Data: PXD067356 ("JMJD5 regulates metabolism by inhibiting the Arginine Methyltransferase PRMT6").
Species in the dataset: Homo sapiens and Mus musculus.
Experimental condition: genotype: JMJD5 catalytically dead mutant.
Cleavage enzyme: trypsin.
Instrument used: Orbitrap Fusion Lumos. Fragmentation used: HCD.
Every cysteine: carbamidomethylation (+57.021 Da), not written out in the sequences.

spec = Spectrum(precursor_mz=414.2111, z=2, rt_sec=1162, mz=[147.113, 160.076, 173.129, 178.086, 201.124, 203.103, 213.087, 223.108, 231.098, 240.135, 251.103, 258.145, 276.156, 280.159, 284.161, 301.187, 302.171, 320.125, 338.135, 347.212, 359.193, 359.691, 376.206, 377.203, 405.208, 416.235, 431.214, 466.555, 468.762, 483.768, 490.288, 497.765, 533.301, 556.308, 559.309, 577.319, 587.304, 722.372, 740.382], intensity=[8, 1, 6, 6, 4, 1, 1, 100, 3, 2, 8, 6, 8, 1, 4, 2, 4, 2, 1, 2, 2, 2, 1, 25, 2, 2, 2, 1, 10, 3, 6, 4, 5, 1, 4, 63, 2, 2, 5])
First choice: SYSITEK
Posterior probability: 0.99
Mass error: +0.5 ppm; Intensity explained: 86%; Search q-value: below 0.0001; Organism: Homo sapiens; Measured neutral mass: 826.408 Da; Order not shown by the fragments: none
Annotated peaks: 147.113 = y1 | 173.129 = internal-SI-CO | 201.124 = internal-SI | 203.103 = internal-TE-CO | 213.087 = internal-TE-H2O | 223.108 = a2 | 231.098 = internal-TE | 251.103 = b2 | 258.145 = y2-H2O | 276.156 = y2 | 280.159 = y5-H2O 2+ | 284.161 = internal-SIT-H2O | 302.171 = internal-SIT | 320.125 = b3-H2O | 338.135 = b3 | 359.193 = y3-H2O | 377.203 = y3 | 405.208 = prec-H2O 2+ | 431.214 = internal-SITE | 490.288 = y4 | 559.309 = y5-H2O | 577.319 = y5 | 722.372 = y6-H2O | 740.382 = y6